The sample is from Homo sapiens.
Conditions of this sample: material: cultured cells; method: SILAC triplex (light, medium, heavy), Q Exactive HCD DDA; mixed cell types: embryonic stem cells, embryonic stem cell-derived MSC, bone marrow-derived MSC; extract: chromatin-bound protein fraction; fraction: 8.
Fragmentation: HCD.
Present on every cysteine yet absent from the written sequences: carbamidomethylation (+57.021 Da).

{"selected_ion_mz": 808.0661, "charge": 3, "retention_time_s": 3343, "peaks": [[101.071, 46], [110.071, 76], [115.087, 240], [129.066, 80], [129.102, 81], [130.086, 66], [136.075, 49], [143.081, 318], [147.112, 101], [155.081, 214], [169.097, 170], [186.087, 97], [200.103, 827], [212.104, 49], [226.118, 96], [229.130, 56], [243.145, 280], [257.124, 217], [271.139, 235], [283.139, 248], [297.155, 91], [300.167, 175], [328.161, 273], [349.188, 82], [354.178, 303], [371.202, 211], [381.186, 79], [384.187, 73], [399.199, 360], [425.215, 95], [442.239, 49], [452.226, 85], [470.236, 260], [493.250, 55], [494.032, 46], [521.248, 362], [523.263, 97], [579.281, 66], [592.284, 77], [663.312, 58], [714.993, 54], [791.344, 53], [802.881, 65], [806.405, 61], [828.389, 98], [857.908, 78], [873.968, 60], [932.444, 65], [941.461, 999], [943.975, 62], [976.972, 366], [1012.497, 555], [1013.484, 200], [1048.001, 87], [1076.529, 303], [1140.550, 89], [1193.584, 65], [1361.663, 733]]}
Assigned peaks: {"147.112": "y_1 +K", "349.188": "y_3 +AM", "579.281": "y_5 +TE", "354.178": "y_6++ +Q", "806.405": "y_7 +V", "1193.584": "y_12", "1361.663": "y_14 +PA", "941.461": "y_19++", "976.972": "y_20++ +A", "1012.497": "y_21++ +A", "1048.001": "y_22++ +A", "1076.529": "y_23++ +G", "1140.550": "y_25++ +GA", "143.081": "b_2 +AA", "200.103": "b_3 +G", "271.139": "b_4 +A", "328.161": "b_5 +G", "399.199": "b_6 +A", "470.236": "b_7 +A", "129.102": "y_1-H2O", "130.086": "y_1-NH3", "932.444": "y_19-H2O++", "381.186": "b_6-H2O", "452.226": "b_7-H2O", "523.263": "b_8-H2O", "115.087": "a_2", "243.145": "a_4", "300.167": "a_5", "371.202": "a_6", "442.239": "a_7", "129.066": "internal AG", "169.097": "internal AP", "186.087": "internal GAG", "257.124": "internal AGAG", "384.187": "internal PASQ", "521.248": "internal PASQH", "101.071": "immonium Q", "110.071": "immonium H"}
Interpretation: AAGAGAAAPASQHPATGTGAVQTEAMK
ID confidence: confident, 99%
Modified residues: none | Precursor mass error: +2.4 ppm | Matched intensity: 83% | Bonds covered: 14 of 26 | Protein: Caprin-1 (CAPRIN1, Q14444) | Residues: 29-55 | Observed mass: 2421.176 Da | Order not shown by the fragments: P9-H13, P14-A15, T16-A20, T23-E24, A25-M26